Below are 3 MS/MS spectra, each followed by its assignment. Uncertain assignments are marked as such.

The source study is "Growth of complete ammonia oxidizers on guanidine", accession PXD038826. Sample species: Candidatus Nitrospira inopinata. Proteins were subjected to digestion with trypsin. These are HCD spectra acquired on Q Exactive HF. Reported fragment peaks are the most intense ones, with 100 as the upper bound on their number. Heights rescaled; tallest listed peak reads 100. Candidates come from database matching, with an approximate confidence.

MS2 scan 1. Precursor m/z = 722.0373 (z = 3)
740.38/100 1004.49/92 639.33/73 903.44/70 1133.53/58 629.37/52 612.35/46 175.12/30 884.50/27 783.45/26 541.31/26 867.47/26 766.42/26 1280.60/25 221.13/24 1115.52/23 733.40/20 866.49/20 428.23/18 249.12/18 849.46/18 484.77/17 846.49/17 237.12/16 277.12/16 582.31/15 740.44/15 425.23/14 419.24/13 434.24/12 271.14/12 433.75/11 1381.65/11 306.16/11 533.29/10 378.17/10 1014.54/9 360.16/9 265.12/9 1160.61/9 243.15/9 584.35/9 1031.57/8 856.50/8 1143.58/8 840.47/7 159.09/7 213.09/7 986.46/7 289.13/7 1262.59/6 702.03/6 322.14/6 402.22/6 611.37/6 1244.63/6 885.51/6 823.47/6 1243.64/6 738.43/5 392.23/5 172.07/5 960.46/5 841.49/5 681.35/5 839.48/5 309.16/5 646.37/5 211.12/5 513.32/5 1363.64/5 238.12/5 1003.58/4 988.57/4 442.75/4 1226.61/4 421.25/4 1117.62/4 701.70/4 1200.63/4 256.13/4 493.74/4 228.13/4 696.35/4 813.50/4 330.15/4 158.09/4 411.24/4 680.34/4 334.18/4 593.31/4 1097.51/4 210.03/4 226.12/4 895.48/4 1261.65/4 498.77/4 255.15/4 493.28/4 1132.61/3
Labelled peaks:
- 175.12: y1
- 306.16: y2
- 419.24: y3
- 582.31: y4
- 639.33: y5
- 740.38: y6
- 903.44: y7
- 1004.49: y8
- 1133.53: y9
- 1280.60: y10
- 1381.65: y11
- 428.23: b4
- 541.31: b5
- 612.35: b6
- 783.45: b7
- 392.23: b7++
- 884.50: b8
- 442.75: b8++
- 1031.57: b9
- 1160.61: b10
- 1261.65: b11
- 158.09: y1-NH3
- 289.13: y2-NH3
- 402.22: y3-NH3
- 493.74: y8-H2O++
- 1115.52: y9-H2O
- 1262.59: y10-H2O
- 1363.64: y11-H2O
- 960.46: y16-NH3++
- 211.12: b2-NH3
- 766.42: b7-NH3
- 866.49: b8-H2O
- 867.47: b8-NH3
- 433.75: b8-H2O++
- 434.24: b8-NH3++
- 1014.54: b9-NH3
- 1143.58: b10-NH3
- 1243.64: b11-H2O
- 1244.63: b11-NH3
- 513.32: a5
- 584.35: a6
- 856.50: a8
- 1003.58: a9
- 1132.61: a10
- 221.13: internal TF-CO
- 237.12: internal TY-CO
- 243.15: internal AK[Carbamyl]
- 249.12: internal TF
- 265.12: internal TY
- 277.12: internal FE
- 322.14: internal YTG
- 334.18: internal GYL
- 360.16: internal TFE-H2O
- 378.17: internal TFE
Top hit: ARAEIAK[Carbamyl]TFETYTGYLMR (prob. 0.90)
Chemical formula: C96H150N26O29S
Measured neutral mass: 2163.090 Da
Order not fixed by the main ion series: A1-E4

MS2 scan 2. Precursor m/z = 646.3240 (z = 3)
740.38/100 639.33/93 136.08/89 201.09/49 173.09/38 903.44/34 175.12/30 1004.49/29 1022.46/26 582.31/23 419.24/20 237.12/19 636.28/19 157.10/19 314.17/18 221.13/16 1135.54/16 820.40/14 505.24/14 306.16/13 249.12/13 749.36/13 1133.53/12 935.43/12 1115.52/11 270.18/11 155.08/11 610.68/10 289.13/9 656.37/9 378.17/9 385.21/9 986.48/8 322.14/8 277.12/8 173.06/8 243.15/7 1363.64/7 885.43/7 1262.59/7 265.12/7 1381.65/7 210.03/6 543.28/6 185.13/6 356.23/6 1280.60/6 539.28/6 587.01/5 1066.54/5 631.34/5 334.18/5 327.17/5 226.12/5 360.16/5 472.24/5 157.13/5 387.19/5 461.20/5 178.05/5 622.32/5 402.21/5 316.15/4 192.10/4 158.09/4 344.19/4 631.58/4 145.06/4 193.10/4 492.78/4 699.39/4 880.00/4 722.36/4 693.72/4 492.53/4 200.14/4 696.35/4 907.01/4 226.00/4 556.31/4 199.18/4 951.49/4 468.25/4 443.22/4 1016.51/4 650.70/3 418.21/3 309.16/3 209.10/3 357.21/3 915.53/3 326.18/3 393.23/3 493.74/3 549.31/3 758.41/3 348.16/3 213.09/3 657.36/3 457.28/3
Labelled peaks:
- 175.12: y1
- 306.16: y2
- 419.24: y3
- 582.31: y4
- 639.33: y5
- 740.38: y6
- 903.44: y7
- 1004.49: y8
- 1133.53: y9
- 1280.60: y10
- 1381.65: y11
- 201.09: b2
- 314.17: b3
- 385.21: b4
- 556.31: b5
- 657.36: b6
- 158.09: y1-NH3
- 289.13: y2-NH3
- 402.21: y3-NH3
- 722.36: y6-H2O
- 885.43: y7-H2O
- 443.22: y7-H2O++
- 986.48: y8-H2O
- 493.74: y8-H2O++
- 1115.52: y9-H2O
- 1262.59: y10-H2O
- 1363.64: y11-H2O
- 539.28: b5-NH3
- 1016.51: b9-H2O
- 173.09: a2
- 357.21: a4
- 157.13: internal IA-CO
- 185.13: internal IA
- 221.13: internal TF-CO
- 237.12: internal TY-CO
- 243.15: internal AK[Carbamyl]
- 249.12: internal TF
- 265.12: internal TY
- 277.12: internal FE
- 322.14: internal YTG
- 326.18: internal AK[Carbamyl]T-H2O
- 334.18: internal GYL
- 344.19: internal AK[Carbamyl]T
- 356.23: internal IAK[Carbamyl]
- 360.16: internal TFE-H2O
- 378.17: internal TFE
- 457.28: internal IAK[Carbamyl]T
- 136.08: imm(Y)
Top hit: AEIAK[Carbamyl]TFETYTGYLMR (prob. 0.90)
Chemical formula: C87H133N21O27S
Measured neutral mass: 1935.950 Da
Order not fixed by the main ion series: A1-E2

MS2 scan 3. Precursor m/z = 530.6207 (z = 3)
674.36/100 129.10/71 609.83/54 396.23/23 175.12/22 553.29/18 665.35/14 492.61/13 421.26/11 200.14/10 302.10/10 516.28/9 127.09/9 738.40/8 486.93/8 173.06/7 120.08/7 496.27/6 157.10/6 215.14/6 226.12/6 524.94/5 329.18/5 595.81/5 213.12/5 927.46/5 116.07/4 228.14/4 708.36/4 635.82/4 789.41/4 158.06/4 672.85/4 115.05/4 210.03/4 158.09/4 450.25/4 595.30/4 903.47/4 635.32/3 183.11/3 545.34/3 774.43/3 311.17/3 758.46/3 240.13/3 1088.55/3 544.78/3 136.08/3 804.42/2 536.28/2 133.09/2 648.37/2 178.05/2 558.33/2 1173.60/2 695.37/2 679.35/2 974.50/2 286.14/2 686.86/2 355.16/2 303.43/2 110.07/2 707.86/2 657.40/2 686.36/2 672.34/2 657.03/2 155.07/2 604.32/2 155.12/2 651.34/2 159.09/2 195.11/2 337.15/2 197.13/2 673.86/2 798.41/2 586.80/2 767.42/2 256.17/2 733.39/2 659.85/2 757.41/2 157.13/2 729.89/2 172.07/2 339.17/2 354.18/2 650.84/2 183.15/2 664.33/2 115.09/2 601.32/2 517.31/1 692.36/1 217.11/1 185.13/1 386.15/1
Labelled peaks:
- 175.12: y1
- 421.26: y3
- 536.28: y4
- 396.23: y6++
- 496.27: y8++
- 553.29: y9++
- 609.83: y10++
- 674.36: y11++
- 738.40: y12++
- 492.61: y12+++
- 115.05: b1
- 158.09: y1-NH3
- 774.43: y6-NH3
- 903.47: y7-NH3
- 974.50: y8-NH3
- 1088.55: y9-NH3
- 544.78: y9-NH3++
- 601.32: y10-NH3++
- 665.35: y11-H2O++
- 729.89: y12-NH3++
- 226.12: b2-NH3
- 354.18: b3-H2O
- 355.16: b3-NH3
- 524.94: parent-NH3+++
- 200.14: internal LN-CO
- 228.14: internal LN
- 120.08: imm(F)
Top hit: [Carbamyl]-AKELNAEVRDFVR (prob. 0.70) or AK[Carbamyl]ELNAEVRDFVR (prob. 0.15) or other (prob. 0.15)
Measured neutral mass: 1588.840 Da